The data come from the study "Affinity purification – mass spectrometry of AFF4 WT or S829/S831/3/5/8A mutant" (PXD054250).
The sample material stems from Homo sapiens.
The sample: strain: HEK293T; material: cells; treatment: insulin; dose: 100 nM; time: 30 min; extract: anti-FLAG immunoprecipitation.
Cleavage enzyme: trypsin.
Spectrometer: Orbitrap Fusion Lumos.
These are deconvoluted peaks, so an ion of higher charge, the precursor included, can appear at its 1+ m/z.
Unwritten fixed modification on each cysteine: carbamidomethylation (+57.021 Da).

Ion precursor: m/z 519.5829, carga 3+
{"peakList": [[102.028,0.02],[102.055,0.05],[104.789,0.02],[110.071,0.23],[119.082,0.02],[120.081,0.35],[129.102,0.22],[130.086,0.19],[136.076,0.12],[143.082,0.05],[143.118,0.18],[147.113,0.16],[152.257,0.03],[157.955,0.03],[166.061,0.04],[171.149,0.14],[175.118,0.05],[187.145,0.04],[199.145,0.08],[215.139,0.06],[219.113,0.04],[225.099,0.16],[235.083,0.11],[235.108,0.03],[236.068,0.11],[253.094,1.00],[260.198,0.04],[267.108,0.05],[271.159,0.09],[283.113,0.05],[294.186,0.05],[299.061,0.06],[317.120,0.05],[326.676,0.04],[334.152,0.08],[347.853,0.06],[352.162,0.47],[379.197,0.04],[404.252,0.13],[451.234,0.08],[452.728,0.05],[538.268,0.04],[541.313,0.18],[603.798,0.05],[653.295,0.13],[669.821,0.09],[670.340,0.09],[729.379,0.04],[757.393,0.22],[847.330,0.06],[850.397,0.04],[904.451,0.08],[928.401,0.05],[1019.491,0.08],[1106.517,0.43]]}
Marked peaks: 147.113 [y(1)], 260.198 [y(2)], 404.252 [y(4)], 541.313 [y(5)], 271.159 [y(5)^2], 670.340 [y(6)], 757.393 [y(7)], 379.197 [y(7)^2], 904.451 [y(8)], 452.728 [y(8)^2], 1019.491 [y(9)], 1106.517 [y(10)], 253.094 [b(2)], 352.162 [b(3)], 451.234 [b(4)], 538.268 [b(5)], 653.295 [b(6)], 129.102 [y(1)-H2O], 130.086 [y(1)-NH3], 326.676 [y(6)-H2O^2], 235.083 [b(2)-H2O], 334.152 [b(3)-H2O], 225.099 [a(2)], 171.149 [int(VV-CO)], 199.145 [int(VV)], 235.108 [int(FS)], 267.108 [int(EH)], 102.055 [imm(E)], 110.071 [imm(H)], 120.081 [imm(F)]
Top hit: DHVVSDFSEHGSLK
Confidence in the match: 0.99
Other contenders: none in contention
Formula: C67H101N19O24 | Monoisotopic mass: 1555.7267 Da | Share of listed intensity explained: 78% | Bond coverage: 11 of 13 | Protein: Delta-1-pyrroline-5-carboxylate synthase (ALDH18A1, P54886) | Position in protein: 768-781 | Precursor neutral mass: 1555.727 Da | Residues the ladder does not order: D1-H2, G11-S12